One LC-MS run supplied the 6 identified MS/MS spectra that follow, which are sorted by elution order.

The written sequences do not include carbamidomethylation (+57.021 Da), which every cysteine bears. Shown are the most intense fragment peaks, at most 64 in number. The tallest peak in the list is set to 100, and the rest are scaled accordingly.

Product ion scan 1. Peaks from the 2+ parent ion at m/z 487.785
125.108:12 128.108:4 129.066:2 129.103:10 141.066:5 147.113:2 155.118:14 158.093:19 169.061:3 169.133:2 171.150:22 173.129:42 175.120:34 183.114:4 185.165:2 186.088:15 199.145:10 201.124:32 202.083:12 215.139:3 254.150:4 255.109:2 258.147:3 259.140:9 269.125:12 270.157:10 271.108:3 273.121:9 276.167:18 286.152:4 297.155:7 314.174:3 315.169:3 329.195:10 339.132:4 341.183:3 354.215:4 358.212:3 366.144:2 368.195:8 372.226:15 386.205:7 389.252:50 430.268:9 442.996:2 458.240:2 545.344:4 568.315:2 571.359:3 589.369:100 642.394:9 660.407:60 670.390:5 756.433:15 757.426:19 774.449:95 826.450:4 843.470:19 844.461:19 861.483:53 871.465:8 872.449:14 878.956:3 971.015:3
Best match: LSNATVLTR (confidence 99%)
Mods: none
Elemental formula: C41H75N13O14
Matched intensity: 77%
Observed mass: 973.555 Da
Annotation: 158.093 [y1-NH3], 173.129 [a2], 175.120 [y1], 183.114 [b2-H2O], 186.088 [int NA], 201.124 [b2], 202.083 [int SN], 215.139 [int LT], 255.109 [int SNA-H2O], 259.140 [y2-NH3], 273.121 [int SNA], 276.167 [y2], 297.155 [b3-H2O], 315.169 [b3], 358.212 [a4], 368.195 [b4-H2O], 372.226 [y3-NH3], 386.205 [b4], 389.252 [y3], 568.315 [b6-H2O], 571.359 [y5-H2O], 589.369 [y5], 642.394 [y6-H2O], 660.407 [y6], 756.433 [y7-H2O], 757.426 [y7-NH3], 774.449 [y7], 843.470 [y8-H2O], 844.461 [y8-NH3], 861.483 [y8]

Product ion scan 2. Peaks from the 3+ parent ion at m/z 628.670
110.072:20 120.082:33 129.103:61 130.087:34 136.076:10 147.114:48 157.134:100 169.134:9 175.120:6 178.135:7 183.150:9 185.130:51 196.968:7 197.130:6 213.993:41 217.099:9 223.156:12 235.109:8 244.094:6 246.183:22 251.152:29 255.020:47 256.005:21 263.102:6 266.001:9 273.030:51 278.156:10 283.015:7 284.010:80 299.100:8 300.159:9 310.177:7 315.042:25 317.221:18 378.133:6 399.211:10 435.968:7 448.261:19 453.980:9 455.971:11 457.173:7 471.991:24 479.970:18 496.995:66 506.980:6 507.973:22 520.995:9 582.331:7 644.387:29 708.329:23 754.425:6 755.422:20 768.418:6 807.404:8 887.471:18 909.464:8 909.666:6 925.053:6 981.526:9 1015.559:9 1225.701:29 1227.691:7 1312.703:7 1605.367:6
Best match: LADGGSASPIKDQPVMAVK (confidence 99%)
Mods: none
Elemental formula: C81H138N22O27S
Matched intensity: 39%
Observed mass: 1882.988 Da
Annotation: 129.103 [y1-H2O], 130.087 [y1-NH3], 147.114 [y1], 157.134 [a2], 185.130 [b2], 244.094 [int ADG], 246.183 [y2], 300.159 [b3], 317.221 [y3], 399.211 [int PVMA], 448.261 [y4], 582.331 [int PIKDQ], 644.387 [y6], 755.422 [y7-NH3], 887.471 [y8], 1015.559 [y9], 1225.701 [y11]

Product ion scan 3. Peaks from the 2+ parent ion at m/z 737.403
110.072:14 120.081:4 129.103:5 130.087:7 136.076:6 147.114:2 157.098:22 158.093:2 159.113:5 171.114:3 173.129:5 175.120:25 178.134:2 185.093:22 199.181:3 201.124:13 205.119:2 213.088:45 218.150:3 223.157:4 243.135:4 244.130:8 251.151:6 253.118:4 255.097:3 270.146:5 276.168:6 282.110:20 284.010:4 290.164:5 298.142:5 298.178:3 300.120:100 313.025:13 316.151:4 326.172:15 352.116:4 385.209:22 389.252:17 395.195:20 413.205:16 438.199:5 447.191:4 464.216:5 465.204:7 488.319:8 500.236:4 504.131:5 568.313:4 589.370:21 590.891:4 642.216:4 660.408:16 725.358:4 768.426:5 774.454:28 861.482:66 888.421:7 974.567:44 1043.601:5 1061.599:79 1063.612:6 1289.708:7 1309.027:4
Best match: SPDLSLSNATVLTR (confidence 99%)
Mods: none
Elemental formula: C62H108N18O23
Matched intensity: 77%
Observed mass: 1472.791 Da
Annotation: 157.098 [a2], 158.093 [y1-NH3], 173.129 [int LS-CO], 175.120 [y1], 185.093 [b2], 201.124 [int LS], 213.088 [int PD], 276.168 [y2], 282.110 [b3-H2O], 298.142 [int DLS-H2O], 300.120 [b3], 316.151 [int DLS], 326.172 [int PDL], 385.209 [a4], 389.252 [y3], 395.195 [b4-H2O], 413.205 [b4], 488.319 [y4], 500.236 [b5], 589.370 [y5], 660.408 [y6], 774.454 [y7], 861.482 [y8], 974.567 [y9], 1061.599 [y10], 1289.708 [y12]

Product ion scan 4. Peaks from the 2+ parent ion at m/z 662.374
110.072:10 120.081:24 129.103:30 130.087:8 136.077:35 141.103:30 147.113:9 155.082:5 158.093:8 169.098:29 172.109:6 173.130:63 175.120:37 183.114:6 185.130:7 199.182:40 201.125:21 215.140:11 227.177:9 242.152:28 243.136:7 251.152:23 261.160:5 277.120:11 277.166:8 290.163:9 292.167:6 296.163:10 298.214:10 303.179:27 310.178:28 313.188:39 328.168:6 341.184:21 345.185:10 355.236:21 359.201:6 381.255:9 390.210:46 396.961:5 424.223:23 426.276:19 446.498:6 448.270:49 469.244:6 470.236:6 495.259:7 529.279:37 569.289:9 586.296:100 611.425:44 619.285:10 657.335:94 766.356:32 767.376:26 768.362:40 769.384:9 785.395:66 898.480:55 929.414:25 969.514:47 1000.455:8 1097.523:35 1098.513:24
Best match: LLQALQAGPEGAR (confidence 99%)
Mods: none
Elemental formula: C57H98N18O18
Matched intensity: 45%
Observed mass: 1322.733 Da
Annotation: 155.082 [int GP], 158.093 [y1-NH3], 175.120 [y1], 185.130 [int AL], 199.182 [a2], 227.177 [b2], 242.152 [int LQ], 303.179 [y3], 313.188 [int LQA], 355.236 [b3], 426.276 [b4], 529.279 [y5], 586.296 [y6], 657.335 [y7], 768.362 [y8-NH3], 785.395 [y8], 898.480 [y9], 969.514 [y10]

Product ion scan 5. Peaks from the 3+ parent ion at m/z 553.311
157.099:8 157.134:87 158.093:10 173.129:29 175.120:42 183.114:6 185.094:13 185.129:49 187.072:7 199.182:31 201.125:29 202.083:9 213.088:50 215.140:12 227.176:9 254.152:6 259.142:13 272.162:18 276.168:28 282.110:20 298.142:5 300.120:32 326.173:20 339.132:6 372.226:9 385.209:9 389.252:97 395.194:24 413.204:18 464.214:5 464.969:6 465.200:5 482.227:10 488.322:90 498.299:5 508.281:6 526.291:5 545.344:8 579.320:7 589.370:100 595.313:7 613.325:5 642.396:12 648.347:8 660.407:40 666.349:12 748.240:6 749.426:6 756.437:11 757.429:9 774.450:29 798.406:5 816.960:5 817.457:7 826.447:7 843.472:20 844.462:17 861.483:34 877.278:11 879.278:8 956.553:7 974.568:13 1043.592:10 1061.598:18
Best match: ALSPDLSLSNATVLTR (confidence 99%)
Mods: none
Elemental formula: C71H124N20O25
Matched intensity: 83%
Observed mass: 1656.911 Da
Annotation: 157.099 [int SP-CO], 157.134 [a2], 158.093 [y1-NH3], 173.129 [int LS-CO], 175.120 [y1], 183.114 [int LS-H2O], 185.094 [int SP], 185.129 [b2], 201.125 [int LS], 202.083 [int SN], 213.088 [int PD], 215.140 [int LT], 254.152 [b3-H2O], 259.142 [y2-NH3], 272.162 [b3], 276.168 [y2], 282.110 [int SPD-H2O], 300.120 [int SPD], 326.173 [int PDL], 372.226 [y3-NH3], 389.252 [y3], 413.204 [int LSPD], 488.322 [y4], 526.291 [int PDLSL], 579.320 [b6-H2O], 589.370 [y5], 613.325 [int PDLSLS], 642.396 [y6-H2O], 660.407 [y6], 666.349 [b7-H2O], 756.437 [y7-H2O], 757.429 [y7-NH3], 774.450 [y7], 843.472 [y8-H2O], 844.462 [y8-NH3], 861.483 [y8], 956.553 [y9-H2O], 974.568 [y9], 1043.592 [y10-H2O], 1061.598 [y10]

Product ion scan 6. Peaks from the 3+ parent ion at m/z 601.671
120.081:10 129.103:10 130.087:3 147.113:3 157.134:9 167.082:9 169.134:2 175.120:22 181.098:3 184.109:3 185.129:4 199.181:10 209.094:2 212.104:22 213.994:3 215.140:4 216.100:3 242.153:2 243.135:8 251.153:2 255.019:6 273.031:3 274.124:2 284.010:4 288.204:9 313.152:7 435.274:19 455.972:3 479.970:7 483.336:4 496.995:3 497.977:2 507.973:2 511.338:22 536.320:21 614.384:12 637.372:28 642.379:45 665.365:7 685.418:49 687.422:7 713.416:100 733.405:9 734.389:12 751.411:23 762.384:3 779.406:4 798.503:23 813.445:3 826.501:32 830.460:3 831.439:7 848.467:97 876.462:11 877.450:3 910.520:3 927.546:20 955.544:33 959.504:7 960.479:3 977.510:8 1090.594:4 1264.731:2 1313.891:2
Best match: RLGLAMALEPNTTFLR (confidence 99%)
Mods: none
Elemental formula: C80H135N23O22S
Matched intensity: 84%
Observed mass: 1801.991 Da
Annotation: 120.081 [Imm-F], 157.134 [int LA-CO], 175.120 [y1], 184.109 [int PN-CO], 185.129 [int LA], 212.104 [int PN], 215.140 [int LE-CO], 216.100 [int NT], 242.153 [int GLA], 243.135 [int LE], 274.124 [int AMA], 288.204 [y2], 313.152 [int PNT], 435.274 [y3], 511.338 [b5], 536.320 [y4], 614.384 [a6], 637.372 [y5], 642.379 [b6], 685.418 [a7], 713.416 [b7], 733.405 [y6-H2O], 734.389 [y6-NH3], 751.411 [y6], 798.503 [a8], 826.501 [b8], 830.460 [y7-H2O], 831.439 [y7-NH3], 848.467 [y7], 927.546 [a9], 955.544 [b9], 959.504 [y8-H2O], 960.479 [y8-NH3], 977.510 [y8], 1090.594 [y9]

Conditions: Origin (species): Homo sapiens. The data were collected using HCD fragmentation.